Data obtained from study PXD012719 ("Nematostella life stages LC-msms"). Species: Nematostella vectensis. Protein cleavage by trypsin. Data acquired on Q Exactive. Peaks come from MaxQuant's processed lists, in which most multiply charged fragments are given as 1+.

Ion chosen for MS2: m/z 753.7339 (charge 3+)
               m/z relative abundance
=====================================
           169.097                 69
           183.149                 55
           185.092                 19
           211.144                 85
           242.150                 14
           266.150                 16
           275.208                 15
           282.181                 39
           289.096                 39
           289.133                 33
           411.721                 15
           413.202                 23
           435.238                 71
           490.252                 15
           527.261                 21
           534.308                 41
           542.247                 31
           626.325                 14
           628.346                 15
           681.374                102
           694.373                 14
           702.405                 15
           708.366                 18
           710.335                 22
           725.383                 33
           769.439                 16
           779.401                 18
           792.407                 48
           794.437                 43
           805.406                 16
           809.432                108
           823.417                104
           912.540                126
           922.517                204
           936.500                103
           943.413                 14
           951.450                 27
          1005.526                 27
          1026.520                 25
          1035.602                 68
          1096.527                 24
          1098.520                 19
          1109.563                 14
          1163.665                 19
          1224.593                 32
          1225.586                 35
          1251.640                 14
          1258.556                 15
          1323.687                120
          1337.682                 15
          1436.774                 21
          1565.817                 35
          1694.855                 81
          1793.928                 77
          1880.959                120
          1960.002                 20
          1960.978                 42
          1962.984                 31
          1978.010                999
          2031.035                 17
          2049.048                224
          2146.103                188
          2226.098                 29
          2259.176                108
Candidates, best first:
- IPAPSVEEIC[Carbamidomethyl]QILQFVC[Carbamidomethyl]KK (almost certain)
Formula: C101H167N25O29S2
Theoretical neutral mass: 2258.1803 Da
Precursor mass error: -0.2 ppm
Matched intensity: 86%
Cleavages seen: 17 of 18
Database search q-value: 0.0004
Protein: Replication factor C subunit 3 (NEMVEDRAFT_v1g166966, A7S695)
Residues: 184-202
Species: Nematostella vectensis
Neutral mass: 2258.180 Da
Labelled peaks: 275.208 [y2] | 435.238 [y3] | 534.308 [y4] | 681.374 [y5] | 809.432 [y6] | 922.517 [y7] | 1035.602 [y8] | 1163.665 [y9] | 1323.687 [y10] | 1436.774 [y11] | 1565.817 [y12] | 1694.855 [y13] | 1793.928 [y14] | 1880.959 [y15] | 1978.010 [y16] | 2049.048 [y17] | 2146.103 [y18] | 211.144 [b2] | 282.181 [b3] | 694.373 [b7] | 823.417 [b8] | 936.500 [b9] | 1096.527 [b10] | 1224.593 [b11] | 1337.682 [b12] | 792.407 [y6-NH3] | 1960.002 [y16-H2O] | 1960.978 [y16-NH3] | 2031.035 [y17-H2O] | 805.406 [b8-H2O] | 183.149 [a2] | 2259.176 [precursor] | 169.097 [int PA] | 185.092 [int PS] | 242.150 [int QI] | 266.150 [int PAP] | 289.096 [int C[Carbamidomethyl]Q] | 289.133 [int C[Carbamidomethyl]K] | 413.202 [int PSVE] | 542.247 [int PSVEE] | 1225.586 [b11 M+1]